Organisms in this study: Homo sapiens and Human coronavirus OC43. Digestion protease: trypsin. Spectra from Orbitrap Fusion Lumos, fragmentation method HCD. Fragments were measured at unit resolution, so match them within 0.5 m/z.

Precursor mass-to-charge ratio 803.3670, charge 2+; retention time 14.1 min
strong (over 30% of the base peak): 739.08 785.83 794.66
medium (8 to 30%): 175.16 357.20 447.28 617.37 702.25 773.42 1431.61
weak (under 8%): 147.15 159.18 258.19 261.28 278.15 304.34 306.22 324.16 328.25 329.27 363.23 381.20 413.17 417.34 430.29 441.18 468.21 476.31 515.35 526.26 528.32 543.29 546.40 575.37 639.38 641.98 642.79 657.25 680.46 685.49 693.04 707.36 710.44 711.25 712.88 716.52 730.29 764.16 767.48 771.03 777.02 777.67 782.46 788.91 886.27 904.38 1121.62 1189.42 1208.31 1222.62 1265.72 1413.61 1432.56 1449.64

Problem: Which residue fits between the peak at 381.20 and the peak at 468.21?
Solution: The two peaks differ by 87.01; this matches serine (S), residue mass 87.03.

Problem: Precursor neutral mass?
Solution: Evaluating 2 × (m/z − 1.00728) gives 1604.719 Da.

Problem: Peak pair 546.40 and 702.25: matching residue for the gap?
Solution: Difference 155.85, in line with arginine (R) (residue mass 156.10).

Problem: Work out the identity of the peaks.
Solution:
- 175.16: y1
- 304.34: y2
- 417.34: y3
- 546.40: y4
- 702.25: y5
- 526.26: y8^2
- 641.98: y11^2
- 710.44: y12^2
- 739.08: y13^2
- 324.16: b3
- 381.20: b4
- 468.21: b5
- 904.38: b9
- 1189.42: b11
- 1431.61: b13
- 528.32: y4-H2O
- 685.49: y5-NH3
- 1121.62: y9-NH3
- 306.22: b3-H2O
- 363.23: b4-H2O
- 886.27: b9-H2O
- 1413.61: b13-H2O
- 159.18: a2
- 794.66: precursor-H2O^2
- 1432.56: b13+i

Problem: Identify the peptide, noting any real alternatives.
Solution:
- EGHGSSSFDRELER - 0.99

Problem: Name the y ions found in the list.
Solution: y1, y2, y3, y4, y5, y8, y11, y12 and y13.

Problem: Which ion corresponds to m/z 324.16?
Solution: At m/z 324.16: b3, corresponding to the first 3 residues (EGH), charge 1+.

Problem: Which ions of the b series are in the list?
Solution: b3, b4, b5, b9, b11 and b13.

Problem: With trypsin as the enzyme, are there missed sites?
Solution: 1 (after R10).